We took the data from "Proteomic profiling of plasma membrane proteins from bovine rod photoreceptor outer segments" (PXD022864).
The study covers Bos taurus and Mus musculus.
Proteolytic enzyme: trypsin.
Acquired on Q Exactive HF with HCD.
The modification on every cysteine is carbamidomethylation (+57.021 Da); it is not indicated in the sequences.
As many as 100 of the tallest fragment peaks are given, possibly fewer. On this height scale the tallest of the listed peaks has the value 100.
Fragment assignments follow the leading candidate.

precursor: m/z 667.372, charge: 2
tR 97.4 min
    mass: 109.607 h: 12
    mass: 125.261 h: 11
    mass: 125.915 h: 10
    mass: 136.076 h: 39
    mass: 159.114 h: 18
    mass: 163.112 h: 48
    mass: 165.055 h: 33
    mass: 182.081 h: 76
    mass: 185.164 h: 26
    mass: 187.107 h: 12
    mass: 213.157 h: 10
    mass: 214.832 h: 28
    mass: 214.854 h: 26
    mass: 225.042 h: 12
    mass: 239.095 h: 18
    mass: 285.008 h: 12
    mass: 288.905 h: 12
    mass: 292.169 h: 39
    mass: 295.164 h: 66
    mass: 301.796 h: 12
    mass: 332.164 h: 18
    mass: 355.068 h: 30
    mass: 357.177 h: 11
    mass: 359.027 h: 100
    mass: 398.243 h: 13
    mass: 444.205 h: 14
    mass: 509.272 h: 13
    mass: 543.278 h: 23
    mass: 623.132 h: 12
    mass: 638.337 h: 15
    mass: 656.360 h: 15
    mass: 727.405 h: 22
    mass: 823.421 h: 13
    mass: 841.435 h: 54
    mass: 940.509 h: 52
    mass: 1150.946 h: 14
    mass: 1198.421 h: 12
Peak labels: 182.081 = y1+, 295.164 = y2+, 187.107 = b2+, 543.278 = b5+, 656.360 = b6+, 727.405 = b7+, 841.435 = b8+, 940.509 = b9+, 823.421 = b8-H2O+, 159.114 = a2+, 357.177 = int. VEQ, 444.205 = int. SVEQ, 136.076 = Y immonium
Candidate peptides: {"VSVEQIANVVLY": "99%"}
Share of listed intensity explained: 43%
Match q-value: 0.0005
From protein: S-arrestin (Sag, P20443)
Precursor neutral mass: 1332.729 Da
Termini: one end was not made by the enzyme